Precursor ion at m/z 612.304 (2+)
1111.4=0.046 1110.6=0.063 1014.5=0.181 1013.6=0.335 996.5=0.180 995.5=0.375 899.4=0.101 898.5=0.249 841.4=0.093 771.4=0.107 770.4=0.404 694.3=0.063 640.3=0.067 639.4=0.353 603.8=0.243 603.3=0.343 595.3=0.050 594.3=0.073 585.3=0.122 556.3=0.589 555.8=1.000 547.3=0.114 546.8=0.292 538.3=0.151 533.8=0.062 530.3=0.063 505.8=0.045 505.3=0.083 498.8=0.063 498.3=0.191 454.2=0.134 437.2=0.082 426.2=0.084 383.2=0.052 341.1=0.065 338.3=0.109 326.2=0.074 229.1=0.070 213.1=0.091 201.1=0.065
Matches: {"LPDGAMTTVYR": "99%"}
Modified residues: none
Formula: C53H86N14O17S
Source protein: Probable threonine--tRNA ligase, cytoplasmic (AB1Y20_004623, A0AB34IZL9)
Protein positions: 281-291
Species: Prymnesium parvum
Observed mass: 1222.593 Da
Peak labels: 338.3 -> y2, 437.2 -> y3, 538.3 -> y4, 639.4 -> y5, 770.4 -> y6, 841.4 -> y7, 898.5 -> y8, 1013.6 -> y9, 1110.6 -> y10, 555.8 -> y10(2+), 326.2 -> b3, 383.2 -> b4, 454.2 -> b5, 585.3 -> b6, 498.3 -> y9-H2O(2+), 546.8 -> y10-H2O(2+), 426.2 -> a5, 603.3 -> p-H2O(2+), 640.3 -> y5+i, 771.4 -> y6+i, 899.4 -> y8+i, 1014.5 -> y9+i, 1111.4 -> y10+i

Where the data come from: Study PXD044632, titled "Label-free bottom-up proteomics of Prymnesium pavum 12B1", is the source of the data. The origin of the sample is Prymnesium parvum. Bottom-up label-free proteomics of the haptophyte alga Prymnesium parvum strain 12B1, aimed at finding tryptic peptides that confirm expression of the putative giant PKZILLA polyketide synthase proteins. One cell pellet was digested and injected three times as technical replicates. Conditions of this sample: strain: 12B1; material: lyophilized cell pellet; extract: tryptic peptides (urea/SDS lysate). Protein cleavage by trypsin. Data were collected with CID fragmentation on Orbitrap Fusion. Fragment m/z values are accurate only to about 0.5.